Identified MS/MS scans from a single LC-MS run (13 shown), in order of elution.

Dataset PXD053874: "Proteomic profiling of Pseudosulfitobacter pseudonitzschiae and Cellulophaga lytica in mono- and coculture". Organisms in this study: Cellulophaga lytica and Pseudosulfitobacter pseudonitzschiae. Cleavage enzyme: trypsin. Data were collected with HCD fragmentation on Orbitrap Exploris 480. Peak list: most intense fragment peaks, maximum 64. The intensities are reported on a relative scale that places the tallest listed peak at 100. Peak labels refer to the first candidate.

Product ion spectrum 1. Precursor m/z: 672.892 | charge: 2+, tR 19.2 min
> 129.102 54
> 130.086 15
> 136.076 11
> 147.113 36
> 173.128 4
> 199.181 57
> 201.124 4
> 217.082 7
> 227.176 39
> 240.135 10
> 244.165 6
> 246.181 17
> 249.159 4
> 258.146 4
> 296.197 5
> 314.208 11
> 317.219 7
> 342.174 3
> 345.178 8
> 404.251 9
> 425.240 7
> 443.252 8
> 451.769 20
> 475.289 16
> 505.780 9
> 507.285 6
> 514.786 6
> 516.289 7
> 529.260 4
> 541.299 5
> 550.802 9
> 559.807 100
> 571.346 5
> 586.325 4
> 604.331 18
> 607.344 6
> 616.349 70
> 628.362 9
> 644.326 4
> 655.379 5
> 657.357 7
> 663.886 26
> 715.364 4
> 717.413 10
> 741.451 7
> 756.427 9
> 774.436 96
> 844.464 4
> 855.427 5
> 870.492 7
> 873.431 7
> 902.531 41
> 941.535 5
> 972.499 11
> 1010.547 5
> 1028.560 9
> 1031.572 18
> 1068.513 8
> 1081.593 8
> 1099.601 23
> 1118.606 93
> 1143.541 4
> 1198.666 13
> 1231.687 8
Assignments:
* 147.113 = y1
* 246.181 = y2
* 317.219 = y3
* 404.251 = y4
* 475.289 = y5
* 604.331 = y6
* 717.413 = y7
* 774.436 = y8
* 902.531 = y9
* 451.769 = y9(2+)
* 1031.572 = y10
* 516.289 = y10(2+)
* 1118.606 = y11
* 559.807 = y11(2+)
* 1231.687 = y12
* 616.349 = y12(2+)
* 227.176 = b2
* 314.208 = b3
* 443.252 = b4
* 571.346 = b5
* 628.362 = b6
* 741.451 = b7
* 870.492 = b8
* 941.535 = b9
* 1028.560 = b10
* 514.786 = b10(2+)
* 1099.601 = b11
* 1198.666 = b12
* 129.102 = y1-H2O
* 130.086 = y1-NH3
* 586.325 = y6-H2O
* 756.427 = y8-H2O
* 507.285 = y10-H2O(2+)
* 550.802 = y11-H2O(2+)
* 607.344 = y12-H2O(2+)
* 296.197 = b3-H2O
* 425.240 = b4-H2O
* 1010.547 = b10-H2O
* 505.780 = b10-H2O(2+)
* 1081.593 = b11-H2O
* 541.299 = b11-H2O(2+)
* 199.181 = a2
* 663.886 = precursor-H2O(2+)
* 173.128 = int(LS-CO)
* 201.124 = int(LS)
* 217.082 = int(SE)
* 240.135 = int(EK-H2O)
* 258.146 = int(EK)
* 345.178 = int(SEK)
Assignment: ILSEKGIEASAVK [99%]

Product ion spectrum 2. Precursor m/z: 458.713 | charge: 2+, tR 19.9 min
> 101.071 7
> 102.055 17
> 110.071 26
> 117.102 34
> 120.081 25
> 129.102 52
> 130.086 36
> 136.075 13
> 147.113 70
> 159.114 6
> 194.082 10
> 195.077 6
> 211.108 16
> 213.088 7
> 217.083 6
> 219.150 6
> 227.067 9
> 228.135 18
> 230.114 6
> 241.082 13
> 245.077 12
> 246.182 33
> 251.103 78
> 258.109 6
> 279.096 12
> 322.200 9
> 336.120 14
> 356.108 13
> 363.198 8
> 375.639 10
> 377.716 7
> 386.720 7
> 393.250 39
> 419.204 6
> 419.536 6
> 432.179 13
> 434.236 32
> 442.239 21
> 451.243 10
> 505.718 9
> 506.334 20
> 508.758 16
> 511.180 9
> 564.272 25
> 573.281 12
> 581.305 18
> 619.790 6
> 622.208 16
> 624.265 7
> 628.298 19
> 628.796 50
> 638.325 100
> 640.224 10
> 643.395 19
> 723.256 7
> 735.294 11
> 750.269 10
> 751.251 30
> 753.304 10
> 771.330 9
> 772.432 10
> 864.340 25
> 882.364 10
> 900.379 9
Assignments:
* 363.198 = y3
* 434.236 = y4
* 581.305 = y5
* 638.325 = y6
* 279.096 = b2
* 336.120 = b3
* 564.272 = y5-NH3
* 251.103 = a2
* 120.081 = immonium F
* 136.075 = immonium Y
Assignment: DYGFATSR [98%]

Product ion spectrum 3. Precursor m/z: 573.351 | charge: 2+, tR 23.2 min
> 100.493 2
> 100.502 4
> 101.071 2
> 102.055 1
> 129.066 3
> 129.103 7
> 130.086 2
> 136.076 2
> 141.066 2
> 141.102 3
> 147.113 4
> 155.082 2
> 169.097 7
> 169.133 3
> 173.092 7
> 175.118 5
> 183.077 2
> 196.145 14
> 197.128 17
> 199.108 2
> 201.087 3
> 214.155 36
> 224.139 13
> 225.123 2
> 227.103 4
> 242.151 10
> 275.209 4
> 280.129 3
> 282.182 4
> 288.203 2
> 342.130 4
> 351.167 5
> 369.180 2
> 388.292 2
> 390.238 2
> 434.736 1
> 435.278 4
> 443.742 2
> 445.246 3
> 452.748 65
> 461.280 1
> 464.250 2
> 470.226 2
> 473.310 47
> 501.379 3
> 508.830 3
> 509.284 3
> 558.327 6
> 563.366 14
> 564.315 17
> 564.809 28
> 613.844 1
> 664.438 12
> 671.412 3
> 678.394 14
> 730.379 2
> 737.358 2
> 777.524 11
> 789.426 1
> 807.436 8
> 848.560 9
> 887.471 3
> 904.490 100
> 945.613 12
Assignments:
* 147.113 = y1
* 275.209 = y2
* 388.292 = y3
* 501.379 = y4
* 664.438 = y5
* 777.524 = y6
* 848.560 = y7
* 945.613 = y8
* 473.310 = y8(2+)
* 508.830 = y9(2+)
* 201.087 = b2
* 369.180 = b4
* 129.103 = y1-H2O
* 130.086 = y1-NH3
* 183.077 = b2-H2O
* 280.129 = b3-H2O
* 351.167 = b4-H2O
* 464.250 = b5-H2O
* 102.055 = a1
* 173.092 = a2
* 282.182 = int(PAI)
* 390.238 = int(IYI)
* 445.246 = int(PAIY)
* 461.280 = int(AIYI)
* 558.327 = int(PAIYI)
* 671.412 = int(PAIYII)
* 136.076 = immonium Y
Assignment: EAPAIYIIKK [99%]
Likely interfering peptide: QLPEDKFLR/2 at m/z 573.32, with y1 175.118, b2 242.151, y2 288.203, y4 563.366, y5 678.394, y6 807.436, y7 904.490

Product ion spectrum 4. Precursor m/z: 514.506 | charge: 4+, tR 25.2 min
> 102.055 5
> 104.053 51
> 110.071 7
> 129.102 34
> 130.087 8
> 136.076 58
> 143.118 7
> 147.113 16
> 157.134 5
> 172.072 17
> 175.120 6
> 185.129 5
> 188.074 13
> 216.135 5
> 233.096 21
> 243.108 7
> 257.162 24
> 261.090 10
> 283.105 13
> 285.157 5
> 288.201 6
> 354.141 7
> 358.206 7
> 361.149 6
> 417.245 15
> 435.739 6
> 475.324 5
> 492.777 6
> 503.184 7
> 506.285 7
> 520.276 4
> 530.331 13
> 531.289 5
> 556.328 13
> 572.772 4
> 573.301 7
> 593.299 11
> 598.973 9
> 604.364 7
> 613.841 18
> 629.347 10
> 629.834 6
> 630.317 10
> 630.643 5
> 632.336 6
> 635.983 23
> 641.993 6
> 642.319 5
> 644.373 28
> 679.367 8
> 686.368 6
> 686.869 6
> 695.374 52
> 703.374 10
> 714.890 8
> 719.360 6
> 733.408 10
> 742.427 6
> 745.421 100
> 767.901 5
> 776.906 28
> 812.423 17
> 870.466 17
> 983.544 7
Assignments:
* 147.113 = y1
* 475.324 = y4
* 604.364 = y5
* 733.408 = y6
* 870.466 = y7
* 435.739 = y7(2+)
* 983.544 = y8
* 556.328 = y9(2+)
* 613.841 = y10(2+)
* 695.374 = y11(2+)
* 776.906 = y12(2+)
* 812.423 = y13(2+)
* 598.973 = y15(3+)
* 641.993 = y16(3+)
* 261.090 = b2
* 129.102 = y1-H2O
* 130.087 = y1-NH3
* 358.206 = y6-H2O(2+)
* 686.368 = y11-H2O(2+)
* 767.901 = y12-H2O(2+)
* 233.096 = a2
* 172.072 = int(GN)
* 216.135 = int(SK)
* 243.108 = int(GNA)
* 520.276 = int(YDKI)
* 102.055 = immonium E
* 104.053 = immonium M
* 110.071 = immonium H
* 136.076 = immonium Y
* 686.869 = y11-H2O(2+) M+1
Assignment: MEGNAYYDKIHEELSKK [99%]

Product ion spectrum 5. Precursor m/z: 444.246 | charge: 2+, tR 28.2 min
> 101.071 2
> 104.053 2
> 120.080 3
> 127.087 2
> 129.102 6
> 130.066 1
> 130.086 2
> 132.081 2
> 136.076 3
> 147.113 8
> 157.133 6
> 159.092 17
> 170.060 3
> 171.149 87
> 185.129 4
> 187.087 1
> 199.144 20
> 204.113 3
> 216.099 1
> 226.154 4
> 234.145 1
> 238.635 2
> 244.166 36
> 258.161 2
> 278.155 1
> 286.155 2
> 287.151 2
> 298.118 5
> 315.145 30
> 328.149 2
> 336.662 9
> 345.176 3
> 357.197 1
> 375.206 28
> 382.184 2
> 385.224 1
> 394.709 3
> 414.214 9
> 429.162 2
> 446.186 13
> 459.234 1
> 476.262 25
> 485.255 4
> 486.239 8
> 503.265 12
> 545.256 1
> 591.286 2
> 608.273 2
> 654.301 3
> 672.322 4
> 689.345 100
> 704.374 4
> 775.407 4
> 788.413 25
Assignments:
* 147.113 = y1
* 244.166 = y2
* 375.206 = y3
* 503.265 = y4
* 689.345 = y5
* 345.176 = y5(2+)
* 788.413 = y6
* 394.709 = y6(2+)
* 199.144 = b2
* 385.224 = b3
* 129.102 = y1-H2O
* 130.086 = y1-NH3
* 226.154 = y2-H2O
* 357.197 = y3-H2O
* 485.255 = y4-H2O
* 486.239 = y4-NH3
* 672.322 = y5-NH3
* 336.662 = y5-NH3(2+)
* 171.149 = a2
* 258.161 = int(VW-CO)
* 286.155 = int(VW)
* 287.151 = int(WQ-CO)
* 315.145 = int(WQ)
* 414.214 = int(VWQ)
* 446.186 = int(WQM)
* 545.256 = int(VWQM)
* 101.071 = immonium Q
* 104.053 = immonium M
* 159.092 = immonium W
Assignment: VVWQMPK [99%]

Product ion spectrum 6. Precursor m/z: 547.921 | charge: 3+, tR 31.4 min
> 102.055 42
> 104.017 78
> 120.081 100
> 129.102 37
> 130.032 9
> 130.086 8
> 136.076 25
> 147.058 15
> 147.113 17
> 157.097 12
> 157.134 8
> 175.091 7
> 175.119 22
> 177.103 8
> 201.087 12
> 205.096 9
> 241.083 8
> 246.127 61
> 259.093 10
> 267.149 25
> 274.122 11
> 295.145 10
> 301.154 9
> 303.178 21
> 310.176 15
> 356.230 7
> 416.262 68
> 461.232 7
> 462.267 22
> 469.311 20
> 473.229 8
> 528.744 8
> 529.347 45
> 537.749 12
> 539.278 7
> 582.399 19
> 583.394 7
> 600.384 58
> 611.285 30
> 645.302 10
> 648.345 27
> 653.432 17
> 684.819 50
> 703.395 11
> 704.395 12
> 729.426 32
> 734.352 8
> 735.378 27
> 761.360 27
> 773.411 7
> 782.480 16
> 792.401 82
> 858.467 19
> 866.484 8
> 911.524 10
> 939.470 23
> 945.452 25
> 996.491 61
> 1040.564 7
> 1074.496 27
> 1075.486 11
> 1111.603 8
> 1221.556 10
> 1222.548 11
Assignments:
* 147.113 = y1
* 310.176 = y2
* 645.302 = y5
* 945.452 = y8
* 473.229 = y8(2+)
* 1074.496 = y9
* 537.749 = y9(2+)
* 1221.556 = y10
* 611.285 = y10(2+)
* 684.819 = y11(2+)
* 734.352 = y12(2+)
* 274.122 = b2
* 129.102 = y1-H2O
* 130.086 = y1-NH3
* 528.744 = y9-H2O(2+)
* 147.058 = a1
* 246.127 = a2
* 102.055 = immonium E
* 120.081 = immonium F
* 136.076 = immonium Y
Assignment: C[+71.0371]VFFEGDKGFMYK [90%]

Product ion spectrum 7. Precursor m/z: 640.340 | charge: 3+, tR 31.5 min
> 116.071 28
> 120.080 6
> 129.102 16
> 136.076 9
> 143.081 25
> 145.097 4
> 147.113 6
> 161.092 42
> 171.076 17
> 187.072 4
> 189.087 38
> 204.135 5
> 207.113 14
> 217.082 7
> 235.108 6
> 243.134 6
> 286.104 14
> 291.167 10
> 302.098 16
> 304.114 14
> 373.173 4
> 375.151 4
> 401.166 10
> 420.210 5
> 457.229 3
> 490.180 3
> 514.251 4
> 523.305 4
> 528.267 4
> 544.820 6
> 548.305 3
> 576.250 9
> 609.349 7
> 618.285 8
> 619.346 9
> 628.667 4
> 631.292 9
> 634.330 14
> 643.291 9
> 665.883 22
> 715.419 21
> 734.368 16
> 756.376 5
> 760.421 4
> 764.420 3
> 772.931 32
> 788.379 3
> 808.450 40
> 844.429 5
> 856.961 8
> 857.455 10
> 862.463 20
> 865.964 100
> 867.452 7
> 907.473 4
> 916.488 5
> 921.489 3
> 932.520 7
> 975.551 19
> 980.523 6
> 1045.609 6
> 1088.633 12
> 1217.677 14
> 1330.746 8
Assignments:
* 147.113 = y1
* 204.135 = y2
* 291.167 = y3
* 420.210 = y4
* 548.305 = y5
* 619.346 = y6
* 734.368 = y7
* 862.463 = y8
* 975.551 = y9
* 1088.633 = y10
* 544.820 = y10(2+)
* 1217.677 = y11
* 1330.746 = y12
* 665.883 = y12(2+)
* 715.419 = y13(2+)
* 772.931 = y14(2+)
* 808.450 = y15(2+)
* 865.964 = y16(2+)
* 916.488 = y17(2+)
* 189.087 = b2
* 304.114 = b3
* 375.151 = b4
* 490.180 = b5
* 129.102 = y1-H2O
* 764.420 = y14-NH3(2+)
* 856.961 = y16-H2O(2+)
* 857.455 = y16-NH3(2+)
* 907.473 = y17-H2O(2+)
* 171.076 = b2-H2O
* 286.104 = b3-H2O
* 161.092 = a2
* 634.330 = precursor-H2O(3+)
* 187.072 = int(DA)
* 217.082 = int(TD)
* 243.134 = int(LE)
* 302.098 = int(DAD)
* 401.166 = int(DADV)
* 457.229 = int(DVLE)
Assignment: STDADVLEIIKDAKESGK [99%]

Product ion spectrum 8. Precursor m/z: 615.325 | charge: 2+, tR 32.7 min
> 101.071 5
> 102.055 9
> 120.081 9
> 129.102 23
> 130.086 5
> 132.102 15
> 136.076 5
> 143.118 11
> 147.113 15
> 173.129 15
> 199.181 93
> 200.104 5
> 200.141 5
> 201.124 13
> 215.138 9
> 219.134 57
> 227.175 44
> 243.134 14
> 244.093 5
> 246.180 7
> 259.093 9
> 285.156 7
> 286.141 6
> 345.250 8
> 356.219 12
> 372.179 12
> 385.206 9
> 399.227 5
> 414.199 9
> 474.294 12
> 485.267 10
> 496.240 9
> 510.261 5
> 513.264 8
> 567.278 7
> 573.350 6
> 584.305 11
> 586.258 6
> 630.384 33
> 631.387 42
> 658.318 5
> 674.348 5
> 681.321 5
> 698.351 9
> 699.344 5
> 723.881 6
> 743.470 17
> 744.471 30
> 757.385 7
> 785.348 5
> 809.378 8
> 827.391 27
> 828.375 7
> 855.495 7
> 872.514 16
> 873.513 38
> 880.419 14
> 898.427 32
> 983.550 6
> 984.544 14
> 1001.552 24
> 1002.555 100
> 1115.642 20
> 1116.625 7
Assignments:
* 132.102 = y1
* 219.134 = y2
* 200.104 = b2
* 513.264 = b5
* 584.305 = b6
* 698.351 = b8
* 827.391 = b9
* 898.427 = b10
* 201.124 = y2-H2O
* 496.240 = b5-NH3
* 567.278 = b6-NH3
* 681.321 = b8-NH3
* 809.378 = b9-H2O
* 880.419 = b10-H2O
* 101.071 = a1
* 244.093 = int(GGE)
* 385.206 = int(AIEA)
* 102.055 = immonium E
Assignment: QAIEAAGGEAISL [99%]
Likely interfering peptide: LLEELGVEVVK/2 at m/z 614.37, with y1 147.113, b2 227.175, y2 246.180, y3 345.250, b3 356.219, y4 474.294, y6 630.384, y7 743.470, y8 872.514, y9 1001.552

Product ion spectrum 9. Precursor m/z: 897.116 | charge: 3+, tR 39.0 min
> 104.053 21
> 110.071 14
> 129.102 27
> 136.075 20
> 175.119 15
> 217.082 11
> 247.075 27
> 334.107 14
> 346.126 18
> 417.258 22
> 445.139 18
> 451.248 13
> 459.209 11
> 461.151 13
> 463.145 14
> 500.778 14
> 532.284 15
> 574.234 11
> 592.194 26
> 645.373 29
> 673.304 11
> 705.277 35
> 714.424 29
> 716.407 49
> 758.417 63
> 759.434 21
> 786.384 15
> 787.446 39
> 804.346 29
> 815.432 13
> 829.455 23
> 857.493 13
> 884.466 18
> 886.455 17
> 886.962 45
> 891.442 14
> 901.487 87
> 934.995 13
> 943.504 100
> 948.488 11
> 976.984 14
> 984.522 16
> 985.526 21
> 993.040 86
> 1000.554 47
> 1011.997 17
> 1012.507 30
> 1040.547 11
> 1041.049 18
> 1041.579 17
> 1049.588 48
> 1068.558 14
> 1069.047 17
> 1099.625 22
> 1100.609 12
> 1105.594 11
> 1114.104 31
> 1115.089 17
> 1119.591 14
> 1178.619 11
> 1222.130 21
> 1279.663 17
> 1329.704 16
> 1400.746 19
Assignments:
* 175.119 = y1
* 417.258 = y3
* 532.284 = y4
* 645.373 = y5
* 716.407 = y6
* 787.446 = y7
* 901.487 = y8
* 451.248 = y8(2+)
* 1000.554 = y9
* 500.778 = y9(2+)
* 1099.625 = y10
* 1329.704 = y12
* 1400.746 = y13
* 829.455 = y15(2+)
* 886.962 = y16(2+)
* 943.504 = y17(2+)
* 993.040 = y18(2+)
* 1049.588 = y19(2+)
* 1114.104 = y20(2+)
* 1178.619 = y21(2+)
* 1222.130 = y22(2+)
* 1279.663 = y23(2+)
* 247.075 = b2
* 334.107 = b3
* 463.145 = b4
* 592.194 = b5
* 705.277 = b6
* 804.346 = b7
* 884.466 = y8-NH3
* 934.995 = y17-NH3(2+)
* 984.522 = y18-NH3(2+)
* 1105.594 = y20-NH3(2+)
* 445.139 = b4-H2O
* 891.442 = precursor-NH3(3+)
* 217.082 = int(SE)
* 346.126 = int(SEE)
* 459.209 = int(SEEL)
* 461.151 = int(DSEE)
* 104.053 = immonium M
Assignment: MDSEELVIDEKATEVVNAAIDNKR [99%]

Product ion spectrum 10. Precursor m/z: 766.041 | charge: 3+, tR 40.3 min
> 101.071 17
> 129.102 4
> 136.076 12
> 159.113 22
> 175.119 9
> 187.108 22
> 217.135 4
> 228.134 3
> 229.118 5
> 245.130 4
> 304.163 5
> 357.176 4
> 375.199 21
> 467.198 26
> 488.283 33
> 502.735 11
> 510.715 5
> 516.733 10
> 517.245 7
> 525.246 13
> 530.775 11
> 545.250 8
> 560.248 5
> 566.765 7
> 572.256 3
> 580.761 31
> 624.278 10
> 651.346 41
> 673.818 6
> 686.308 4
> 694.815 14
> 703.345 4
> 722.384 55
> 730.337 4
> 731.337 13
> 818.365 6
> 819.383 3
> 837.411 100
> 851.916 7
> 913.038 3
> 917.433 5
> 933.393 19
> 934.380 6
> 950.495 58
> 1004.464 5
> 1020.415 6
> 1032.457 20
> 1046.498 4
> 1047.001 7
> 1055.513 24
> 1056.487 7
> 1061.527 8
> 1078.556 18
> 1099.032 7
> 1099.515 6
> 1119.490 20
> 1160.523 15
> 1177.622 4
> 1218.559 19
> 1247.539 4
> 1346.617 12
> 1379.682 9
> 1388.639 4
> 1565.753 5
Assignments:
* 175.119 = y1
* 304.163 = y2
* 375.199 = y3
* 488.283 = y4
* 651.346 = y5
* 722.384 = y6
* 837.411 = y7
* 950.495 = y8
* 1078.556 = y9
* 1177.622 = y10
* 1379.682 = y12
* 1565.753 = y13
* 851.916 = y14(2+)
* 1055.513 = y17(2+)
* 1099.032 = y18(2+)
* 187.108 = b2
* 917.433 = b7
* 1004.464 = b8
* 502.735 = b8(2+)
* 1119.490 = b9
* 560.248 = b9(2+)
* 1218.559 = b10
* 1346.617 = b11
* 673.818 = b11(2+)
* 1061.527 = y9-NH3
* 530.775 = y9-H2O(2+)
* 1046.498 = y17-H2O(2+)
* 1047.001 = y17-NH3(2+)
* 357.176 = b6-H2O(2+)
* 159.113 = a2
* 217.135 = int(PF-CO)
* 228.134 = int(VQ)
* 229.118 = int(LD)
* 245.130 = int(PF)
* 545.250 = int(PFYH)
* 818.365 = int(PFYHWS)
* 101.071 = immonium Q
* 136.076 = immonium Y
Assignment: VSPFYHWSDVQLDAYLAER [99%]

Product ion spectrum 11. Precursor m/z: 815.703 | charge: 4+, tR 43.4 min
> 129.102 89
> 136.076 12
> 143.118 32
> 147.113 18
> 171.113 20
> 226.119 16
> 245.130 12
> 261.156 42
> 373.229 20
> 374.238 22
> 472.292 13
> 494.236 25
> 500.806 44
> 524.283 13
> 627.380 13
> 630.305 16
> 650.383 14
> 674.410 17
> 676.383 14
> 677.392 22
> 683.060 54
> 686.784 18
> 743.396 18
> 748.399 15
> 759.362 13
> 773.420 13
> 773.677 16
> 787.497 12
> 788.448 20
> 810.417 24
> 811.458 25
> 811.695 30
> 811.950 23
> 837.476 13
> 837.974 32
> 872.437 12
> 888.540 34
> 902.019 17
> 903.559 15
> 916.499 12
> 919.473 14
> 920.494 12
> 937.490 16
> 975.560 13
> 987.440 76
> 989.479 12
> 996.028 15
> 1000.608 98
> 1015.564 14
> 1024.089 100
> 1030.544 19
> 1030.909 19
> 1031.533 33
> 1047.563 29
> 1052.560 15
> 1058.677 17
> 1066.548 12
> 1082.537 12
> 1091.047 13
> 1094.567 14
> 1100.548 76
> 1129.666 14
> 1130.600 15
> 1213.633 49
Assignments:
* 147.113 = y1
* 261.156 = y2
* 374.238 = y3
* 903.559 = y8
* 1000.608 = y9
* 500.806 = y9(2+)
* 650.383 = y12(2+)
* 788.448 = y14(2+)
* 837.974 = y15(2+)
* 902.019 = y16(2+)
* 975.560 = y17(2+)
* 1024.089 = y18(2+)
* 683.060 = y18(3+)
* 171.113 = b2
* 630.305 = b6
* 743.396 = b7
* 872.437 = b8
* 494.236 = b9(2+)
* 1100.548 = b10
* 1213.633 = b11
* 916.499 = b16(2+)
* 1066.548 = b19(2+)
* 1130.600 = b20(2+)
* 129.102 = y1-H2O
* 1015.564 = y18-NH3(2+)
* 1082.537 = b10-H2O
* 143.118 = a2
* 811.458 = precursor-NH3(4+)
* 245.130 = int(PF)
* 472.292 = int(PFKV)
* 748.399 = int(PFKVFE)
Assignment: GLSDKEIEDLLPFKVFEGNKPTTTLLINK [99%]

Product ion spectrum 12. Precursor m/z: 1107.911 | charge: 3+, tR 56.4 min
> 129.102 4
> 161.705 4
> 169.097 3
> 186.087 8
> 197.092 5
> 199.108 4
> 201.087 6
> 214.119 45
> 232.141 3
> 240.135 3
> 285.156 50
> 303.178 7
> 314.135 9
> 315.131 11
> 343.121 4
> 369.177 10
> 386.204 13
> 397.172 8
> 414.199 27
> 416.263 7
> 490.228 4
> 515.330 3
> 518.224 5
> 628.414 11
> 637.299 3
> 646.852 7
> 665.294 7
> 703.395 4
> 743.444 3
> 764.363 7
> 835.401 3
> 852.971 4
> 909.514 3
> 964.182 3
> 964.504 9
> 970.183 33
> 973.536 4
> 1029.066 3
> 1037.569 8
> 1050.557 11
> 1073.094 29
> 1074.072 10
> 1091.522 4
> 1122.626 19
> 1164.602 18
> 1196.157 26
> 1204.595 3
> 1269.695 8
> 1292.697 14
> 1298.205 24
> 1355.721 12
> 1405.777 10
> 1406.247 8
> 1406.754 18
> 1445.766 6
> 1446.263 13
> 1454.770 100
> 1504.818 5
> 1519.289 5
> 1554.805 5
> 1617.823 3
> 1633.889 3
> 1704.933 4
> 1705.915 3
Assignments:
* 232.141 = y2
* 303.178 = y3
* 416.263 = y4
* 515.330 = y5
* 628.414 = y6
* 743.444 = y7
* 1050.557 = y10
* 1164.602 = y11
* 1292.697 = y12
* 646.852 = y12(2+)
* 1405.777 = y13
* 703.395 = y13(2+)
* 1633.889 = y15
* 1704.933 = y16
* 852.971 = y16(2+)
* 909.514 = y17(2+)
* 973.536 = y18(2+)
* 1037.569 = y19(2+)
* 1073.094 = y20(2+)
* 1122.626 = y21(2+)
* 1196.157 = y22(2+)
* 1269.695 = y23(2+)
* 1298.205 = y24(2+)
* 1355.721 = y25(2+)
* 1406.247 = y26(2+)
* 1454.770 = y27(2+)
* 1519.289 = y28(2+)
* 1554.805 = y29(2+)
* 214.119 = b2
* 285.156 = b3
* 414.199 = b4
* 1029.066 = y19-NH3(2+)
* 1445.766 = y27-H2O(2+)
* 1446.263 = y27-NH3(2+)
* 197.092 = b2-NH3
* 397.172 = b4-NH3
* 386.204 = a4
* 186.087 = int(NA)
* 199.108 = int(PT)
* 201.087 = int(AE)
* 314.135 = int(PTD)
* 315.131 = int(NAE)
* 518.224 = int(PTDGF)
* 665.294 = int(PTDGFF)
* 1406.754 = y26(2+) M+1
Assignment: VNAEPTDGFFVAQQLAEVIKNGSYDLVIAGR [99%]

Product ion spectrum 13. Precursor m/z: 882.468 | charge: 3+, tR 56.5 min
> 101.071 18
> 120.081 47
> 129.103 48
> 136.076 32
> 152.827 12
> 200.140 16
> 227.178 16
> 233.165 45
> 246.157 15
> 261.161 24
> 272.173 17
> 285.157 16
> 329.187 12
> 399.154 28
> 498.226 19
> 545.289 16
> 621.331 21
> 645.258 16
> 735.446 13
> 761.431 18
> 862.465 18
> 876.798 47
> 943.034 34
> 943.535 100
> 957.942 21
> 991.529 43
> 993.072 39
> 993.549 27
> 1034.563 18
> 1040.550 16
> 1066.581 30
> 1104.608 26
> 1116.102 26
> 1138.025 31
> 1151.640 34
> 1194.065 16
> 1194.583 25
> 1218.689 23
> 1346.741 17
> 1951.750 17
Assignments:
* 246.157 = y2
* 621.331 = y5
* 862.465 = y7
* 991.529 = y8
* 1104.608 = y9
* 1346.741 = y11
* 943.034 = y16(2+)
* 399.154 = b4-NH3
* 498.226 = b5-NH3
* 645.258 = b6-NH3
* 101.071 = a1
* 876.798 = precursor-NH3(3+)
* 120.081 = immonium F
Assignment: QSEAVM[Oxidation]VPELAKELLEQIVFEAR [90%]